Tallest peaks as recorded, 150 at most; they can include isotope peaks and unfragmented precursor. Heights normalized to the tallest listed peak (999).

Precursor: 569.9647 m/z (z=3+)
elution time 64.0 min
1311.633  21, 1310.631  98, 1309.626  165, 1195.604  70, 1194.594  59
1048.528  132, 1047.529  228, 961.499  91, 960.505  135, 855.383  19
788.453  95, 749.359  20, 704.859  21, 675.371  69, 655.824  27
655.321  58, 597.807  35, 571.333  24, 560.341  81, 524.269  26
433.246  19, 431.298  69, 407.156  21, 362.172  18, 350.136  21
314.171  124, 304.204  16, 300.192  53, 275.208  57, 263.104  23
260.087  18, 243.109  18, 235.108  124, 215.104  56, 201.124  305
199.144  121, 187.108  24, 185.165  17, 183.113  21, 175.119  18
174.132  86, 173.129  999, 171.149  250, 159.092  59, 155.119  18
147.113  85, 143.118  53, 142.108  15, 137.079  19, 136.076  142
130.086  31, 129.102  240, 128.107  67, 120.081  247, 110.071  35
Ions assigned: y1 +K (147.113), y2 +K (275.208), y4 +GV (431.298), y5 +E (560.341), y6 +D (675.371), y7 +L (788.453), y9 +GD (960.505), y10 +S (1047.529), y10^2+ (524.269), y11 +F (1194.594), y11^2+ (597.807), y12 +D (1309.626), y12^2+ (655.321), y13^2+ +V (704.859), b2 +TV (201.124), b3 +V (300.192), y1-H2O (129.102), y1-NH3 (130.086), b2-H2O (183.113), a2 (173.129), internal-VV-CO (171.149), internal-VD-CO (187.108), internal-VV (199.144), internal-VD (215.104), internal-FS (235.108), internal-SGD (260.087), internal-DF (263.104), internal-VVD (314.171), internal-DFS (350.136), internal-VDF (362.172), internal-DFSG (407.156), immonium F (120.081), a2 13C (174.132), y12^2+ 13C (655.824), y10 13C (1048.528), y11 13C (1195.604), y12 13C (1310.631), y12 13C2 (1311.633)
Interpretation: TVVVDFSGDLDEGVKK
Conf.: 0.99
Modified residues: none; Chemical formula: C75H122N18O27; Monoisotopic mass: 1706.8727 Da; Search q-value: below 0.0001; Protein: Uncharacterized protein (LOC101255347, A0A3Q7FZZ4); Location: 108-123; Precursor neutral mass: 1706.872 Da; Order not shown by the fragments: T1-V2, G8-D9, G13-V14

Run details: The sample analysed here came from Solanum lycopersicum. Experimental condition: strain: Micro-Tom; material: stamens from 10 mm floral buds. Enzyme used for proteolysis: trypsin. Measured on Q Exactive.